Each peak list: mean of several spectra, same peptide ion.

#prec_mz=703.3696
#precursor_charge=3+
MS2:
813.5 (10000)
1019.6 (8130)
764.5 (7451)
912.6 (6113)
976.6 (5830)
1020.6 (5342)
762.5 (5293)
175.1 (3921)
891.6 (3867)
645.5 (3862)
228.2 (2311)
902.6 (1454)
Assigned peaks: 175.1 = y1, 764.5 = y6, 976.6 = y8, 762.5 = b6, 891.6 = b7, 1019.6 = b8, 1020.6 = b8 isotope
Peptide call: KLEDLYEQIVLEM(+15.99)AELR [highly likely]
Modifications: oxidation on M13
Calculated monoisotopic mass: 2107.0871 Da
Bonds covered: 6 of 16

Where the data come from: Sampled organism(s): Zea mays. Fragmentation technique: HCD. Expect fragment mass errors of up to 0.5 m/z.